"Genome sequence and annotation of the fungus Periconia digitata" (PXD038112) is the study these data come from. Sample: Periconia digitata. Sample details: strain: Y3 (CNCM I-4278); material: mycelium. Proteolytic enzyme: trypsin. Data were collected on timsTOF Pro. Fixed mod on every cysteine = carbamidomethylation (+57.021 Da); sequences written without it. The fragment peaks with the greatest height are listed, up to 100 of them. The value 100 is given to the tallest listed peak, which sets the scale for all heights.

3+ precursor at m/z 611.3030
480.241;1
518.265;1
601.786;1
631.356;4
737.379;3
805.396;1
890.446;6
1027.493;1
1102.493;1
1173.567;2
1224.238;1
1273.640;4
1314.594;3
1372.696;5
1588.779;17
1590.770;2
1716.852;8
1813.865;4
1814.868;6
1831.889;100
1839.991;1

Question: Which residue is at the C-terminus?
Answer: Arginine, R.

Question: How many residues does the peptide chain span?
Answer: 15 amino acid residues.

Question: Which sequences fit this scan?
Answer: DKDTVVFHCVLSQQR, probability 99%

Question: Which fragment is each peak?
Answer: y4 = 518.265; y5 = 631.356; y7 = 890.446; y8 = 1027.493; y10 = 1273.640; y11 = 1372.696; y12²⁺ = 737.379; y13 = 1588.779; b7 = 805.396; b9 = 1102.493; p = 1831.889

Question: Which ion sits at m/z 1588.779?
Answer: The signal at m/z 1588.779 is annotated y13: the last 13 residues (DTVVFHCVLSQQR), charge 1+.

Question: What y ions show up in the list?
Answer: y4, y5, y7, y8, y10, y11, y12 and y13.

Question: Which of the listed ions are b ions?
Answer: b7 and b9.

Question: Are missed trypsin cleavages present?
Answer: Missed sites: 1, after K2.